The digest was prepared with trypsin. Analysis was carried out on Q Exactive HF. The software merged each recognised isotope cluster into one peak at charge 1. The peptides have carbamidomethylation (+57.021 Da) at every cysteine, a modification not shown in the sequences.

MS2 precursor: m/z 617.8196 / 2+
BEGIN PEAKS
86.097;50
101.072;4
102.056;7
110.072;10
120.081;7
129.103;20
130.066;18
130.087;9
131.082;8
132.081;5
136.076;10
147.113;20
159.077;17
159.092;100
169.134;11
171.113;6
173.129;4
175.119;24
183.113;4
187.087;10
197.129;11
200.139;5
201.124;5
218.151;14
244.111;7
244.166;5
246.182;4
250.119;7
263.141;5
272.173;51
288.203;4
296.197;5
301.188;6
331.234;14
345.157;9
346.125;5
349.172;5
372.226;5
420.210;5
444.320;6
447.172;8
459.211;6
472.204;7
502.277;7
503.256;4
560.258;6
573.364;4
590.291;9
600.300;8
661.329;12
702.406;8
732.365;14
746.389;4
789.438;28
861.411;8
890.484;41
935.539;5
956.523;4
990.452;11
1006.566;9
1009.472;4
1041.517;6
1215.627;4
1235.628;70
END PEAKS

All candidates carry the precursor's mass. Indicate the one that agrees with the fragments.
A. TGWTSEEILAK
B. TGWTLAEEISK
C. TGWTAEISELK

The peptide is TGWTSEEILAK (A). b and y ions with a match: 10 for A, 5 for B and 5 for C.

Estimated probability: 0.99
Fragment matches:
86.097  immonium L/I
102.056  immonium E
129.103  y1-H2O
130.087  y1-NH3
131.082  a2
147.113  y1
159.077  b2
159.092  immonium W
200.139  y2-H2O
201.124  y2-NH3
218.151  y2
244.111  int GW
331.234  y3
345.157  b3
346.125  int SEE
444.320  y4
447.172  int TSEE
459.211  int SEEI
573.364  y5
702.406  y6
789.438  y7
890.484  y8